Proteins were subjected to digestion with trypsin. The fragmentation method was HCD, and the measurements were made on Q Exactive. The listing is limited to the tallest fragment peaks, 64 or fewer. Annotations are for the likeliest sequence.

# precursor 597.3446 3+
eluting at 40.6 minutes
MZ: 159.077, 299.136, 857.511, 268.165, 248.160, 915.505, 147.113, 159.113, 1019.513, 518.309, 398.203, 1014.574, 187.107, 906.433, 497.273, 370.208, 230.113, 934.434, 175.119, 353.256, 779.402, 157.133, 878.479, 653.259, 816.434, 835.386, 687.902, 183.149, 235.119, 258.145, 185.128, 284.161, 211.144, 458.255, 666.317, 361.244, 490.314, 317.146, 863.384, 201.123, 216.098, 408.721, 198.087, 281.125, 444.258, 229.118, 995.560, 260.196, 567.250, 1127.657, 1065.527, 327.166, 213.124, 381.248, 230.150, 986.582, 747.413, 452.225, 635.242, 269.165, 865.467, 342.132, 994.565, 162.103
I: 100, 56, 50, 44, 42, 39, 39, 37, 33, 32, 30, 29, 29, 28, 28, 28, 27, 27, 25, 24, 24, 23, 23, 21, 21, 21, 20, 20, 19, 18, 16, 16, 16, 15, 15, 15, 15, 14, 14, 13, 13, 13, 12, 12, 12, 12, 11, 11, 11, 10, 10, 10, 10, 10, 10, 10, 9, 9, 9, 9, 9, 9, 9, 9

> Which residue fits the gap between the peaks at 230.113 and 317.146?
A residue mass of 87.032, that of serine (S), matches the observed gap of 87.033.

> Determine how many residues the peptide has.
Residues: 18.

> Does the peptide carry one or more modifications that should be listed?
Modifications to report: none.

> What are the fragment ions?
{"147.113": "y1 +K", "248.160": "y2 +T", "361.244": "y3 +I", "857.511": "y8", "994.565": "y9 +H", "687.902": "y13(2+)", "159.077": "b2 +TG", "230.113": "b3 +A", "317.146": "b4 +S", "230.150": "y2-H2O", "299.136": "b4-H2O", "398.203": "b5-H2O", "915.505": "b10-H2O", "458.255": "b10-H2O(2+)", "198.087": "internal GAS-H2O", "216.098": "internal GAS", "258.145": "internal ASV", "268.165": "internal PLG", "284.161": "internal SVP", "381.248": "internal PLGI", "497.273": "internal PSNVV", "518.309": "internal PLGIH"}

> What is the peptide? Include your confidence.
{"TGASVPLGIHPSNVVITK": "99%"}

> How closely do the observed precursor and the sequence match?
Against the calculated m/z of 597.3439, the error is +1.2 ppm.

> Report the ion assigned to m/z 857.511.
m/z 857.511, ion y8, the last 8 residues (PSNVVITK), charge 1+.

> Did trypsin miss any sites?
None were missed.